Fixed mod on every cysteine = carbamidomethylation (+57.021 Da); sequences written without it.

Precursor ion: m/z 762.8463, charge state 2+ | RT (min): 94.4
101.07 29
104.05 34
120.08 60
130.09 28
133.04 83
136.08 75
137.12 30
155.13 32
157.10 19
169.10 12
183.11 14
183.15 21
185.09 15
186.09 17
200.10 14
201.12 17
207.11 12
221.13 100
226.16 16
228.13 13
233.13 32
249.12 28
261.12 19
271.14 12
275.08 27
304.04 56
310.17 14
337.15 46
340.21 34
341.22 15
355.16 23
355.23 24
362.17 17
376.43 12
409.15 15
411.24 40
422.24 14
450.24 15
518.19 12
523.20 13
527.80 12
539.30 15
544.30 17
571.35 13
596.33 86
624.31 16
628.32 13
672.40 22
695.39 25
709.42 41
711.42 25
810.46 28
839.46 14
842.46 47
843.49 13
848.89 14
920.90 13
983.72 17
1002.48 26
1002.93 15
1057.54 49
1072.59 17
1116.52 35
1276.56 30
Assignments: 101.07 [imm(Q)], 120.08 [imm(F)], 133.04 [imm(C(cam))], 137.12 [y(1)-H2O], 155.13 [y(1)], 221.13 [a(2)], 249.12 [b(2)], 340.21 [y(3)], 409.15 [b(3)], 411.24 [y(4)], 523.20 [b(4)], 539.30 [y(5)], 596.33 [y(6)], 695.39 [y(7)], 842.46 [y(8)], 1002.48 [y(9)], 1116.52 [y(10)], 1276.56 [y(11)]
Potential peptides:
1. TFCNCFVGQAGQK[Label:13C(6)15N(2)] [0.99]
Mods: a heavy SILAC label on K13
Monoisotopic mass: 1523.6741 Da
Mass error: +2.6 ppm
Matched intensity: 43%
Bond coverage: 10 of 12
From protein: Phospholipase A-2-activating protein (PLAA, Q9Y263)
Protein positions: 662-674
Precursor neutral mass: 1523.678 Da

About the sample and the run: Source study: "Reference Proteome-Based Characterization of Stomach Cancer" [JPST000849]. The sample derives from Homo sapiens. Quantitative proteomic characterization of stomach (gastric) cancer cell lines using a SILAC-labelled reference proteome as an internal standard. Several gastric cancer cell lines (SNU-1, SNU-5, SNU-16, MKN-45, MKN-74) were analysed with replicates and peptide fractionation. Protein cleavage by trypsin. MS instrument: Q Exactive | fragmentation: HCD.